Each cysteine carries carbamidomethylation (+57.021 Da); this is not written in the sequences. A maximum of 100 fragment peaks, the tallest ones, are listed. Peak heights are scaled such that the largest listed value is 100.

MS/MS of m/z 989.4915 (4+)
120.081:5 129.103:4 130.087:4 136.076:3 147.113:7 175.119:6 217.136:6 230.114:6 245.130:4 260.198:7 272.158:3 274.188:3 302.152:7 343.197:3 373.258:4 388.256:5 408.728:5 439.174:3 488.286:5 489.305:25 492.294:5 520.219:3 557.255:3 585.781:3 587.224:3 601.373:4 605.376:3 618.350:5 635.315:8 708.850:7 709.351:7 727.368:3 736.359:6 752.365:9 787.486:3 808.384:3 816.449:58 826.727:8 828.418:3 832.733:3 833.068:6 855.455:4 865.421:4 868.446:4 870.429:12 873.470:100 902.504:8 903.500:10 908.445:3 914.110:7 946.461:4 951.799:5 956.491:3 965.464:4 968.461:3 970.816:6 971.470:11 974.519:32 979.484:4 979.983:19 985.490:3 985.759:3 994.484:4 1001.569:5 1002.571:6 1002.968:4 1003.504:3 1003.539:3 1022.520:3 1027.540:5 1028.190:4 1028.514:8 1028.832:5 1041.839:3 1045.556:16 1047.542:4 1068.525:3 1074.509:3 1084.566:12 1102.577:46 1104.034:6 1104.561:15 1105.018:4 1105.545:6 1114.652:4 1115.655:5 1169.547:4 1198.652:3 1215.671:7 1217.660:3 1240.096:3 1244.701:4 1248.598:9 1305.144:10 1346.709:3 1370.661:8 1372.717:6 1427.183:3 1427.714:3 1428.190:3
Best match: KISMRHDGNMVFSPFGMSLAMTGLMLGATGPTETQIK
Certainty: secure
Formula: C171H280N46O51S5
Monoisotopic mass: 3953.9334 Da
Precursor mass error: +0.9 ppm
Intensity explained: 71%
Bonds covered: 23 of 36
Protein's organism: Homo sapiens
Measured neutral mass: 3953.937 Da
Explained peaks:
- y8, 873.470
- y7, 816.449
- y11, 1102.577
- y9, 974.519
- y4, 489.305
- y10, 1045.556
- y22 2+, 1104.561
- y11-H2O, 1084.566
- b24 3+, 870.429
- b24 2+, 1305.144
- b23 2+, 1248.598
- b13 2+, 752.365
- b25 2+, 1370.661
- b11 2+, 635.315
- PFG internal, 302.152
- y12, 1215.671
- y2, 260.198
- b25 3+, 914.110
- y1, 147.113
- b12 2+ M+1, 709.351
- b12 2+, 708.850
- b20 2+, 1104.034
- PF-CO internal, 217.136
- b27 3+, 970.816
- TQ internal, 230.114
- b20 3+, 736.359
- b23 3+ M+1, 833.068
- b26 3+, 951.799
- y3, 388.256
- imm. F, 120.081
- y7 2+, 408.728
- y5, 618.350
- y10-H2O, 1027.540
- y1-NH3, 130.087
- b21 2+, 1169.547
- PF internal, 245.130
- b28 3+, 994.484
- b7, 868.446
- y1-H2O, 129.103
- b18-H2O 2+, 1002.968
- y8-H2O, 855.455
- b15-H2O 2+, 865.421
- b17 2+, 968.461
- b23 3+, 832.733
- b19 2+, 1068.525
- b10 2+, 585.781
- TQI internal, 343.197
- y13, 1346.709
- PTETQ internal, 557.255
- b26 2+, 1427.183
- b8-NH3, 908.445

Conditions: Taxon: Homo sapiens. The sample was digested using trypsin. The technique used to fragment the peptides was HCD.